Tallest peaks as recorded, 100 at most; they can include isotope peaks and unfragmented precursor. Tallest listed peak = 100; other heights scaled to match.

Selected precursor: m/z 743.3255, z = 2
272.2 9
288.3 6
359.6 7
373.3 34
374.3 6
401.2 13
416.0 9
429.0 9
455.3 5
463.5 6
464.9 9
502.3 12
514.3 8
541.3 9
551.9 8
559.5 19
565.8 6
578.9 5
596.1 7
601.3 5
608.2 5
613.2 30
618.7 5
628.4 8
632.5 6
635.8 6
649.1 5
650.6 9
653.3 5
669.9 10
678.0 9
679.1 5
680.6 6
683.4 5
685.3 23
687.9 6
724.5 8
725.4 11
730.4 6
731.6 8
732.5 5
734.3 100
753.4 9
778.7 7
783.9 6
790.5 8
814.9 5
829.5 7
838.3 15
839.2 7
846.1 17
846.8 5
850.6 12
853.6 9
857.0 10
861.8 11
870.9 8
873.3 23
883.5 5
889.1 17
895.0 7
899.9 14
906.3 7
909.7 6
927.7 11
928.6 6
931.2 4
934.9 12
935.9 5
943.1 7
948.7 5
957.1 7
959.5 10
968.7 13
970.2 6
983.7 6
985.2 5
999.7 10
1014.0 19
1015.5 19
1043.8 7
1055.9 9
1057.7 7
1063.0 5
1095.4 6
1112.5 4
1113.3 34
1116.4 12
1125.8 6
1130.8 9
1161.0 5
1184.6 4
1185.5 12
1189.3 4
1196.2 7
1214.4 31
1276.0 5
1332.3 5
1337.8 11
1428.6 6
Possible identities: {"(-17.03)-QLGM(+15.99)LAS(+79.97)FGETPR": 0.99}
Formula: C61H97N16O23PS; Calculated mass: 1484.6371 Da; Precursor error: -0.4 ppm; Intensity explained: 38%; Bond coverage: 6 of 12; Stretches of unproven order: Q1-M4, L5-A6, S7-F8, P12-R13
Ion assignments: 272.2 = y2 +PR, 373.3 = y3 +T, 502.3 = y4 +E, 559.5 = y5 +G, 873.3 = y7 +S(+79.97)F, 429.0 = b4, 613.2 = b6 +LA, 1113.3 = b10, 1214.4 = b11 +T, 541.3 = y5-H2O, 959.5 = y9-H3PO4, 829.5 = b8-H3PO4, 1015.5 = b10-H3PO4, 1095.4 = b10-H2O, 1116.4 = b11-H3PO4, 401.2 = a4, 514.3 = a5, 734.3 = precursor-H2O 2+, 374.3 = y3 isotope

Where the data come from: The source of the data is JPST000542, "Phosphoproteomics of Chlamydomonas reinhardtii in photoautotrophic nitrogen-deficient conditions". Recorded for this sample: organism: Chlamydomonas reinhardtii; material: cells; genotype: tar1-1 mutant; medium: photoautotrophic, nitrogen-deficient, air with 5% CO2. The enzyme used for digestion was trypsin. Tandem mass spectra were obtained on LTQ Orbitrap. The fragment scans are low resolution (about ±0.5 m/z).